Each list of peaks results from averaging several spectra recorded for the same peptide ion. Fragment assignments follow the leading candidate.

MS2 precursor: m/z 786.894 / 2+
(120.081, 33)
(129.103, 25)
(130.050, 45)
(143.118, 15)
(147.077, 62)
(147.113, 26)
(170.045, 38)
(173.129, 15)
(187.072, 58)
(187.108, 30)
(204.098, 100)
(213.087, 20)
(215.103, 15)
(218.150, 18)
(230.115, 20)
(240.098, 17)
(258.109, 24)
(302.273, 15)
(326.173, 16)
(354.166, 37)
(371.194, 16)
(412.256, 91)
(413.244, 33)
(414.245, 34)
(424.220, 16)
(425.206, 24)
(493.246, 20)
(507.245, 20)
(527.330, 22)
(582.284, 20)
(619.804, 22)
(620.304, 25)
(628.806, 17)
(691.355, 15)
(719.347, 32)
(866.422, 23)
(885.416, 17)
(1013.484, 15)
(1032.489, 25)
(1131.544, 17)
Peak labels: [(147.077, "y1"), (204.098, "y2"), (582.284, "b5"), (719.347, "b6"), (866.422, "b7"), (1013.484, "b8"), (507.245, "b8++"), (628.806, "b11++"), (130.050, "y1-NH3"), (187.072, "y2-NH3"), (213.087, "b2-H2O"), (326.173, "b3-H2O"), (619.804, "b11-H2O++"), (691.355, "a6"), (187.108, "int(VS)"), (120.081, "imm. F"), (620.304, "b11-H2O++ isotope")]
Shortlist:
1) ETITHHFFVSGIGQ 0.99
PTMs: none; Calculated monoisotopic mass: 1571.7732 Da; Backbone bonds with an ion: 7 of 13; Order taken from the database: E1-H5, V9-G11

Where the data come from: Origin (species): Escherichia coli. Spectra were acquired by HCD fragmentation.